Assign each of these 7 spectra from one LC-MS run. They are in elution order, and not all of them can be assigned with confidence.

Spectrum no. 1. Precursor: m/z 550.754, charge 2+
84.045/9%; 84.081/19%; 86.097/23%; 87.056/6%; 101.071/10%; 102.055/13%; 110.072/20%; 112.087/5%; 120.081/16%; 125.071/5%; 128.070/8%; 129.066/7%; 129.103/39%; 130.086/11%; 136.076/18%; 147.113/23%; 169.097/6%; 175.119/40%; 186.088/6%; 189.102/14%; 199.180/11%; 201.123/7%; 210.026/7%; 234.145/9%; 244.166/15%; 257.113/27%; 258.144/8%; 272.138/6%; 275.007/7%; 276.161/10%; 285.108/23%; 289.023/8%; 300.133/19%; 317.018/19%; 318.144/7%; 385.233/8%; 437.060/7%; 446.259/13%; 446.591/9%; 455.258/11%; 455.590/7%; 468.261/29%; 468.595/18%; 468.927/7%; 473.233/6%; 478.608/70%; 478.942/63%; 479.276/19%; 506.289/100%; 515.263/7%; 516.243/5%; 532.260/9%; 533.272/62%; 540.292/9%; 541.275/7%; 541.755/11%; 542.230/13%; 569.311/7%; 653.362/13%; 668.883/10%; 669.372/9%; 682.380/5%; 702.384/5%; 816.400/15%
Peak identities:
84.045: E-H2O immonium
84.081: K-NH3 immonium
101.071: Q immonium
102.055: E immonium
110.072: H immonium
120.081: F immonium
128.070: a(1)
129.103: y(1)-H2O
130.086: y(1)-NH3
147.113: y(1)
257.113: a(2)
258.144: y(2)-NH3
285.108: b(2)
540.292: y(4)
816.400: y(6)
Possible sequences:
1. [Delta:H(2)C(2)]-EEFEHQQK [50%]

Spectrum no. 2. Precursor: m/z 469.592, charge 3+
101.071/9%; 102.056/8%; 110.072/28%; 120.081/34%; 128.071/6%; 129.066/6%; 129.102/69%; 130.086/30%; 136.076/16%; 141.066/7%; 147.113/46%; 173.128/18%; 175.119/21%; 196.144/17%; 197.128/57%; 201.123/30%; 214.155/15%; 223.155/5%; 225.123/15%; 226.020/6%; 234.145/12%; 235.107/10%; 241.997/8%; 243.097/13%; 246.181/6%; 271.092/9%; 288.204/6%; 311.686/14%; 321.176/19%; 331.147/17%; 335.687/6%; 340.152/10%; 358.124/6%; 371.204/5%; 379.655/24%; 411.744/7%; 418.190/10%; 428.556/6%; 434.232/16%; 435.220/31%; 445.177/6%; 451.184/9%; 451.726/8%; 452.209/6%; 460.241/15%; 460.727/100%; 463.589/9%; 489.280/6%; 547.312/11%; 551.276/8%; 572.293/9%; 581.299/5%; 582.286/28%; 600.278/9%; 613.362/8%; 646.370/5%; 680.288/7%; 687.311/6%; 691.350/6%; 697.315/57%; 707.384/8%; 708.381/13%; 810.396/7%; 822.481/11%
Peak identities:
102.056: E immonium
110.072: H immonium
128.071: a(1)
129.102: y(1)-H2O
130.086: y(1)-NH3
147.113: y(1)
243.097: a(2)
246.181: y(2)
271.092: b(2)
358.124: b(3)
411.744: y(8)++
463.589: precursor-H2O+++
572.293: b(11)-H2O++
581.299: b(11)++
810.396: b(8)
822.481: y(8)
Possible sequences:
1. [Delta:H(2)C(2)]-EDSVKPGAHLTVK [75%]

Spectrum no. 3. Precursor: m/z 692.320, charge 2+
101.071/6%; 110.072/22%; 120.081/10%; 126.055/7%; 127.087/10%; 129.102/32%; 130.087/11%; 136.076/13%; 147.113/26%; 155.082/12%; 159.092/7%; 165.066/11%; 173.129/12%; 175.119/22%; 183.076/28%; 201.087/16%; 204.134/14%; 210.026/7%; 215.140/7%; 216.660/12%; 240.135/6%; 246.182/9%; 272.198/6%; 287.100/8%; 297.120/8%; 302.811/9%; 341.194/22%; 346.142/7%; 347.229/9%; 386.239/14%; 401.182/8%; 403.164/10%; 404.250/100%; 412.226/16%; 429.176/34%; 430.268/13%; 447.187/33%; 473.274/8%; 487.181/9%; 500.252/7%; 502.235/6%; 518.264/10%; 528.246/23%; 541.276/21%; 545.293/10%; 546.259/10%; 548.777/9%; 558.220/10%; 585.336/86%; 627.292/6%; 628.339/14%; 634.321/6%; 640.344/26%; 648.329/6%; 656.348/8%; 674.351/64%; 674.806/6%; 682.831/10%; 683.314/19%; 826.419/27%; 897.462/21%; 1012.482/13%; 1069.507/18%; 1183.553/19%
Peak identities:
110.072: H immonium
129.102: y(1)-H2O
130.087: y(1)-NH3
147.113: y(1)
159.092: W immonium
183.076: b(2)-H2O
201.087: b(2)
204.134: y(2)
287.100: internal-NGD
297.120: b(3)-H2O
341.194: y(3)
412.226: y(4)
487.181: b(5)
541.276: y(5)
558.220: b(6)
627.292: y(12)-NH3++
640.344: y(6)
683.314: precursor-H2O++
826.419: y(7)
897.462: y(8)
1012.482: y(9)
1069.507: y(10)
1183.553: y(11)
Possible sequences:
1. [Acetyl]-ASNGDAWVEAHGK [85%]

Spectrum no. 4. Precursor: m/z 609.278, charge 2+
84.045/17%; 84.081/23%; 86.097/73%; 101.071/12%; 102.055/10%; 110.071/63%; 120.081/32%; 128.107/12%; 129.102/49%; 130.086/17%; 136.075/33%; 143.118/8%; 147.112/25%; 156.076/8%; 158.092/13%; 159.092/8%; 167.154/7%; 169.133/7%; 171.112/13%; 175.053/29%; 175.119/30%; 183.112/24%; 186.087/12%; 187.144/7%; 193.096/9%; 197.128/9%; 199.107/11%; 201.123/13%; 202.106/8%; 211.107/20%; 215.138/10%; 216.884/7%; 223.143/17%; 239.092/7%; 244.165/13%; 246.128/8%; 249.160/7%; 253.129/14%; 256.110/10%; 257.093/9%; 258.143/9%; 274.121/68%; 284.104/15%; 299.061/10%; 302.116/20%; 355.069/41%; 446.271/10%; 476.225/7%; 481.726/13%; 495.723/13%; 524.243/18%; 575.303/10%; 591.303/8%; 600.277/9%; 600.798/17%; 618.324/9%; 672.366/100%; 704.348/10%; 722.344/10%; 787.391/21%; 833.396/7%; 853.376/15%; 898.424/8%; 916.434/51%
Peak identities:
84.045: E-H2O immonium
86.097: L/I immonium
102.055: E immonium
158.092: y(1)-NH3
175.053: a(1)
175.119: y(1)
274.121: a(2)
284.104: b(2)-H2O
302.116: b(2)
446.271: y(4)
672.366: y(6)
787.391: y(7)
898.424: y(8)-H2O
916.434: y(8)
Possible sequences:
1. [Acetyl]-C[Carbamidomethyl]VEDPETGLR [80%]

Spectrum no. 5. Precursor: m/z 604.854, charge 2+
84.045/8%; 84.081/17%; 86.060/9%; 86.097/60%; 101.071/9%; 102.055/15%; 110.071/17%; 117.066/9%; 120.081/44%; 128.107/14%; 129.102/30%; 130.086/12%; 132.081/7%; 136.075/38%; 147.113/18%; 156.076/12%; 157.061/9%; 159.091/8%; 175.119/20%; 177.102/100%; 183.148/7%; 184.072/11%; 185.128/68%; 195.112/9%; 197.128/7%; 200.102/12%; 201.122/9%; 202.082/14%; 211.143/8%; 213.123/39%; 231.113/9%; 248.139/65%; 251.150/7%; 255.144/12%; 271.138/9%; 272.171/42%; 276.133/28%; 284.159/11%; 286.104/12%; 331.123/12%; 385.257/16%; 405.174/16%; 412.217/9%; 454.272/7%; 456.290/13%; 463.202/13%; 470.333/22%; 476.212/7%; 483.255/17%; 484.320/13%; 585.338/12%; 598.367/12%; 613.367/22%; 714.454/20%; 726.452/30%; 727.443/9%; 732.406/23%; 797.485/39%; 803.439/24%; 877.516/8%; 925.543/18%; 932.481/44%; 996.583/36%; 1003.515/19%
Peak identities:
84.045: E-H2O immonium
86.060: a(1)
86.097: L/I immonium
101.071: Q immonium
102.055: E immonium
175.119: y(1)
185.128: a(2)
195.112: b(2)-H2O
213.123: b(2)
255.144: y(2)-NH3
271.138: internal-AQA
272.171: y(2)
284.159: b(3)
385.257: y(3)
412.217: b(4)
454.272: y(8)-H2O++
483.255: b(5)
484.320: y(4)
613.367: y(5)
726.452: y(6)
797.485: y(7)
925.543: y(8)
996.583: y(9)
Possible sequences:
1. [Acetyl]-AVAQALEVIPR [85%]

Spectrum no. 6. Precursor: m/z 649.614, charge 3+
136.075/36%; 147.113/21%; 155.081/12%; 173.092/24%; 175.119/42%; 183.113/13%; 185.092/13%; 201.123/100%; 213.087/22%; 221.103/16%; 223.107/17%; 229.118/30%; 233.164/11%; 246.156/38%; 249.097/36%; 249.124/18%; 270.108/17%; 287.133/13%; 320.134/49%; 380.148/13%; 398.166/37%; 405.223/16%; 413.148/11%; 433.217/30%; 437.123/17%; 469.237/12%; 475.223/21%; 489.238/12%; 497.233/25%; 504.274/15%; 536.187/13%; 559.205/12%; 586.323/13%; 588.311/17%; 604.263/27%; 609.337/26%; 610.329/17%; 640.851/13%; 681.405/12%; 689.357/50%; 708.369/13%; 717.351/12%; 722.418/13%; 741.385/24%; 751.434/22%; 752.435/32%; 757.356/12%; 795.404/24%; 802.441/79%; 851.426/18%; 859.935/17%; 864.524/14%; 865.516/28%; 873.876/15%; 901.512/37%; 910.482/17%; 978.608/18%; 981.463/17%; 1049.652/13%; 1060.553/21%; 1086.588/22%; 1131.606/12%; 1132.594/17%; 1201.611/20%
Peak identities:
136.075: Y immonium
173.092: a(2)
175.119: y(1)
246.156: y(2)
489.238: y(4)
604.263: y(5)
717.351: y(6)
873.876: y(15)++
Possible sequences:
1. AEDGSVIDYELIDQDAR, carrying a calcium ion in place of two protons (+37.947 Da) at an undetermined site [40%]

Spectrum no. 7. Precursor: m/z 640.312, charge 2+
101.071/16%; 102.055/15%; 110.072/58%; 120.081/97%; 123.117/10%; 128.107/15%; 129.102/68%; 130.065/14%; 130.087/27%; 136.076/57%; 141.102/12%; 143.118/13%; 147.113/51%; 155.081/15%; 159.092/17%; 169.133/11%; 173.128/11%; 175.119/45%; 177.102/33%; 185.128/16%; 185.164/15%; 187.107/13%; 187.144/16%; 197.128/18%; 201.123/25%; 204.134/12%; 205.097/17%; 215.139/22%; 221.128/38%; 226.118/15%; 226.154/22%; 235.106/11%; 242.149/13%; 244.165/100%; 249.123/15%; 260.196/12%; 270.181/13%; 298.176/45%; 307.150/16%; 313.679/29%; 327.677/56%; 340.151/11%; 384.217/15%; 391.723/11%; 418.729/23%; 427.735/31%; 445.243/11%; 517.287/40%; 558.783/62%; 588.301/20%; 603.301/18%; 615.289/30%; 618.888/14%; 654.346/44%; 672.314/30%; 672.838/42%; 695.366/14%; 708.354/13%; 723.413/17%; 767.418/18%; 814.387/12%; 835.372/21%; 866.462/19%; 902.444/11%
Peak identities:
120.081: F immonium
129.102: y(1)-H2O
130.087: y(1)-NH3
136.076: Y immonium
147.113: y(1)
187.107: y(2)-NH3
204.134: y(2)
270.181: a(3)
298.176: b(3)
445.243: b(4)
615.289: y(6)
672.314: y(7)
835.372: y(8)
Possible sequences:
1. [Formyl]-GVLFYGPPGC[Carbamidomethyl]GK [85%]

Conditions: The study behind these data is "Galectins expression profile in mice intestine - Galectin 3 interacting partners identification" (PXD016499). Material from Mus musculus was analysed. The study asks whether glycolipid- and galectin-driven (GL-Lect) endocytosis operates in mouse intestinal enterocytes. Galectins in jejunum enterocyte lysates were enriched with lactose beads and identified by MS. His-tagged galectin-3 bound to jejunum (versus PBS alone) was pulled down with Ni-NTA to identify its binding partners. Sample conditions: strain: C57BL/6; material: jejunum enterocytes. Protein cleavage by trypsin. Fragmentation mode: HCD.